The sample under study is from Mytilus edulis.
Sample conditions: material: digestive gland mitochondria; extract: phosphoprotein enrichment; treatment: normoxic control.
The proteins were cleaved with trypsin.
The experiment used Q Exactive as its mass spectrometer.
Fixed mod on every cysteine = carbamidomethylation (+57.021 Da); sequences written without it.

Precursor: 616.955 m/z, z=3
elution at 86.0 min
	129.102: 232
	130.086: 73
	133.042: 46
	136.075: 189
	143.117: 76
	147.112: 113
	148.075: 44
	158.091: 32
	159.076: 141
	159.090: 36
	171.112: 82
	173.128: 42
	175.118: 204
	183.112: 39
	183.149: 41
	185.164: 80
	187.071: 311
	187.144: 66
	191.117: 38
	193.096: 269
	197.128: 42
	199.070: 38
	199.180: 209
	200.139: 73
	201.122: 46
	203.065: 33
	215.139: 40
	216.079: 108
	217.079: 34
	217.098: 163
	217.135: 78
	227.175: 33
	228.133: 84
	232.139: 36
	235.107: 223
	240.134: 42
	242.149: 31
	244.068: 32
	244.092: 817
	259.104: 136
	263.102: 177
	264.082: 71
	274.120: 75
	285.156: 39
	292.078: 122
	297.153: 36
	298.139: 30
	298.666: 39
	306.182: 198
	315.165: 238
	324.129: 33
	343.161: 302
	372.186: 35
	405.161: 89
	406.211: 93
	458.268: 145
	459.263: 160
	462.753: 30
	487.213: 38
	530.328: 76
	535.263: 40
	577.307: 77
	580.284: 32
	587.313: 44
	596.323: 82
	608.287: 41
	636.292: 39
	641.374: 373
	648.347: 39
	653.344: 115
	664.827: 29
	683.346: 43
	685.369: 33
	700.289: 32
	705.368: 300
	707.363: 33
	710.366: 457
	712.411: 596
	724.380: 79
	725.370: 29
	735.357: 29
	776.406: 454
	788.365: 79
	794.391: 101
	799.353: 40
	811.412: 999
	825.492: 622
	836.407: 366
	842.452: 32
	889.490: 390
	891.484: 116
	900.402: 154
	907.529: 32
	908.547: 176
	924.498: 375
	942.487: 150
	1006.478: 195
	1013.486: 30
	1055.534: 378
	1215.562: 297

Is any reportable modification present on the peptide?
No.

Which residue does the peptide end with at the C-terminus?
It is arginine (R).

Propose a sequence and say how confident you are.
- FDSGNLCMITGGHNLGR: confident, 99%

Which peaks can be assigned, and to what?
y8 811.41, y7 710.37, y10 1055.53, y9 924.50, y11 1215.56, a2 235.11, y1 175.12, b2 263.10, y4 459.26, SGN internal 259.10, y6 653.34, y8-NH3 794.39, y8 2+ 406.21, LCM internal 405.16, y5 596.32, C(cam) immonium 133.04, y11 2+ 608.29, y5 2+ 298.67, GNL internal 285.16, y2 232.14, SGNL internal 372.19, y1-NH3 158.09, y9 2+ 462.75, y12 2+ 664.83

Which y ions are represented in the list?
y1, y2, y4, y5, y6, y7, y8, y9, y10, y11 and y12.

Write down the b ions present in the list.
b2.

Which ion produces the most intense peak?
At m/z 811.412: y8, corresponding to the last 8 residues (TGGHNLGR), charge 1+.

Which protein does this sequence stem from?
40S ribosomal protein S4 (MEDL_13267, A0A8S3QPG8), residues 176 to 192; the same sequence is also encoded elsewhere (other genes: 1).